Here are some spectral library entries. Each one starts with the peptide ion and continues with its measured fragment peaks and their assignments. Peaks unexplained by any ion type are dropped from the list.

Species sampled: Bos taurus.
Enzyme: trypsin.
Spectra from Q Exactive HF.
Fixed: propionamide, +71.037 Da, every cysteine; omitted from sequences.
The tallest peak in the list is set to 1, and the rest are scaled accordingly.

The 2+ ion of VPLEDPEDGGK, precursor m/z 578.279
84.044 = 0.220 = imm(E-H2O)
84.081 = 0.332 = imm(K-NH3)
86.096 = 0.796 = imm(L/I)
102.055 = 0.258 = imm(E)
129.102 = 0.535 = y1-H2O+
147.112 = 0.556 = y1+
183.149 = 0.332 = internal-PL-CO
197.128 = 0.430 = b2+
211.143 = 0.266 = internal-PL
261.155 = 0.174 = y3+
528.744 = 1.000 = y10++
602.281 = 0.630 = y6+
717.298 = 0.168 = y7+
846.338 = 0.381 = y8+
959.424 = 0.315 = y9+
Estimated confidence: confident

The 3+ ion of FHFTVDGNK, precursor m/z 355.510
74.060 = 0.053 = y1++
84.081 = 0.608 = imm(K-NH3)
87.056 = 0.072 = imm(N)
88.040 = 0.110 = imm(D)
110.071 = 0.098 = imm(H)
120.081 = 0.412 = imm(F)
129.102 = 1.000 = y1-H2O+
130.086 = 0.175 = y1-NH3+
147.113 = 0.289 = y1+
217.106 = 0.050 = y4++
244.127 = 0.083 = y2-NH3+
257.140 = 0.053 = a2+
261.155 = 0.069 = y2+
266.637 = 0.114 = y5++
285.134 = 0.445 = b2+
301.149 = 0.045 = y3-NH3+
318.177 = 0.241 = y3+
386.185 = 0.047 = internal-HFT
415.187 = 0.067 = y4-H2O+
416.177 = 0.076 = y4-NH3+
432.202 = 0.204 = b3+
433.204 = 0.485 = y4+
515.239 = 0.135 = b4-H2O+
533.251 = 0.177 = b4+
Estimated confidence: confident

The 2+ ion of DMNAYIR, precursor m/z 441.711
86.097 = 0.392 = imm(L/I)
87.055 = 0.105 = imm(N)
88.040 = 0.250 = a1+
104.053 = 0.147 = imm(M)
136.075 = 0.098 = imm(Y)
158.092 = 0.068 = y1-NH3+
175.119 = 0.321 = y1+
186.086 = 0.048 = internal-NA
219.079 = 1.000 = a2+
229.063 = 0.076 = b2-H2O+
247.074 = 0.182 = b2+
271.176 = 0.056 = y2-NH3+
288.203 = 0.143 = y2+
349.150 = 0.060 = internal-NAY
361.117 = 0.108 = b3+
451.266 = 0.224 = y3+
522.302 = 0.303 = y4+
619.320 = 0.169 = y5-NH3+
636.347 = 0.646 = y5+
Estimated confidence: confident